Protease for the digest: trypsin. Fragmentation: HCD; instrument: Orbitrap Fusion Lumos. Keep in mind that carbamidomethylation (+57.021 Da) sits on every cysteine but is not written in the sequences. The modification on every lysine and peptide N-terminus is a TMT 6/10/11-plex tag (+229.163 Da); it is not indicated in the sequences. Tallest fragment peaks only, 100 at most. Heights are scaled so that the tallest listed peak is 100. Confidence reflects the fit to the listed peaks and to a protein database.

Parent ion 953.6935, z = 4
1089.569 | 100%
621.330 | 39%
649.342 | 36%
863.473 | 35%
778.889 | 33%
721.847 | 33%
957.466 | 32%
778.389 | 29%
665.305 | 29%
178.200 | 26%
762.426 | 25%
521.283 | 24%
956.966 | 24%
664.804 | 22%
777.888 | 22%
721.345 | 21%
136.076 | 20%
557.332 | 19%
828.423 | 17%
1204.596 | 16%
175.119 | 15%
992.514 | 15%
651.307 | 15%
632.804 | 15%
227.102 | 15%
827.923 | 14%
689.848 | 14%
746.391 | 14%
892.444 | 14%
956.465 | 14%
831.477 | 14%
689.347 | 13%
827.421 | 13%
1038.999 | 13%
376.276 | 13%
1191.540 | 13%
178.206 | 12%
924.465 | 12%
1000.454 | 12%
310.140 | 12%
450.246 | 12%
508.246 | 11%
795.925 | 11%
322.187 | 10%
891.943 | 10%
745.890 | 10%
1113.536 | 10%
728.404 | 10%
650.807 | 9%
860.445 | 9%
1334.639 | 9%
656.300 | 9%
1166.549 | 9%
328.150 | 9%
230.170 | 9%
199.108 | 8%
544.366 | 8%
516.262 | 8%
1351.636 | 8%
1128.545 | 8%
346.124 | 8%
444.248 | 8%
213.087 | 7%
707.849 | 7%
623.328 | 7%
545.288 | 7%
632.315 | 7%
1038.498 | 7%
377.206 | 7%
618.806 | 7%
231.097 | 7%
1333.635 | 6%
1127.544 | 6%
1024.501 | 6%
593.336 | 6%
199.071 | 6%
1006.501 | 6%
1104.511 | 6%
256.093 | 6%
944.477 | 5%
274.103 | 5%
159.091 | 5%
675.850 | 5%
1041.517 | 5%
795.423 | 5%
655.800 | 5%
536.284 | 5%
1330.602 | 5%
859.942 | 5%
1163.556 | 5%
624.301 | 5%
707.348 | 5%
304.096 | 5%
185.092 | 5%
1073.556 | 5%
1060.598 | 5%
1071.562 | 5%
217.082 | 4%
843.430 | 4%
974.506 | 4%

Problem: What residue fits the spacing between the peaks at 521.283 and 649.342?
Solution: Here the gap is 128.059, a match for glutamine (Q) with its residue mass of 128.059.

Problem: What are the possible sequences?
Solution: M[Oxidation]MLPPECSHLLVEEYMGDTEDPETLQAQFR
Reliability: 95%

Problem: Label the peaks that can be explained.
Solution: {"136.076": "imm Y", "175.119": "y1", "185.092": "int(DP-28)", "199.071": "int(DT-18)", "199.108": "int(PE-28)", "213.087": "int(DP)", "217.082": "int(DT)", "227.102": "int(PE)", "230.170": "intact tag", "231.097": "int(TE)", "256.093": "int(GDT-18)", "274.103": "int(GDT)", "304.096": "int(MGD)", "310.140": "int(PET-18)", "322.187": "y2", "328.150": "int(PET)", "346.124": "int(DTE)", "377.206": "b1", "444.248": "b2-64", "450.246": "y3", "508.246": "b2", "521.283": "y4", "536.284": "y9-18^2", "545.288": "y9^2", "557.332": "b3-64", "593.336": "a3", "621.330": "b3", "632.315": "y5-17", "649.342": "y5", "655.800": "b9-18^2", "664.804": "b9^2", "665.305": "b9^2 iso1", "721.345": "b10^2", "721.847": "b10^2 iso1", "762.426": "y6", "777.888": "b11^2", "778.389": "b11^2 iso1", "778.889": "b11^2 iso2", "827.421": "b12^2", "827.923": "b12^2 iso1", "828.423": "b12^2 iso2", "863.473": "y7", "891.943": "b13^2", "892.444": "b13^2 iso1", "944.477": "b6", "956.465": "b14^2", "956.966": "b14^2 iso1", "957.466": "b14^2 iso2", "974.506": "y8-18", "992.514": "y8", "1071.562": "y9-18", "1089.569": "y9", "1104.511": "b7", "1127.544": "b8-64", "1128.545": "b8-64 iso1", "1191.540": "b8", "1204.596": "y10", "1333.635": "y11", "1334.639": "y11 iso1"}

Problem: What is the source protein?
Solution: Pyrethroid hydrolase Ces2a (Ces2a, Q8QZR3), residues 378 to 407.